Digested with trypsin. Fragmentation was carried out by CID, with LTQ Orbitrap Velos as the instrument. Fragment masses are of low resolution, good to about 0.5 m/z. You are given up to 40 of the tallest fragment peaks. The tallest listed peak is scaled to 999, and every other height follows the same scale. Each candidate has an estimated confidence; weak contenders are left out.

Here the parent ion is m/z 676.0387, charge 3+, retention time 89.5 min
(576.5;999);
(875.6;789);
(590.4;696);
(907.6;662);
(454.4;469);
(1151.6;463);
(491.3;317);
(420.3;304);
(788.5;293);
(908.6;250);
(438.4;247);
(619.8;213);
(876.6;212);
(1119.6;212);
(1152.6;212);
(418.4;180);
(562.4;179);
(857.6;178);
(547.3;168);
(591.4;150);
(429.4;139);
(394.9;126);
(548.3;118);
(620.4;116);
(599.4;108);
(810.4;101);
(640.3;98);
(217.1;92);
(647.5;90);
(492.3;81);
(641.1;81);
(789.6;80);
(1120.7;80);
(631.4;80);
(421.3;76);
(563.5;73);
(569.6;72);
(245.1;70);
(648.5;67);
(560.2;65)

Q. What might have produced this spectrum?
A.
1. [iTRAQ8plex]-LEQISPFPFDLIM[Oxidation]R (99%)

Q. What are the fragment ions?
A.
* 394.9 = b4^2+
* 418.4 = b1
* 438.4 = b5^2+
* 454.4 = y7^2+
* 547.3 = b2
* 548.3 = y4
* 560.2 = b7^2+
* 576.5 = y9^2+
* 619.8 = y10^2+
* 647.5 = a3
* 788.5 = b4
* 789.6 = b4 iso1
* 810.4 = y6
* 857.6 = b5-H2O
* 875.6 = b5
* 876.6 = b5 iso1
* 907.6 = y7
* 908.6 = y7 iso1
* 1119.6 = b7
* 1120.7 = b7 iso1
* 1151.6 = y9
* 1152.6 = y9 iso1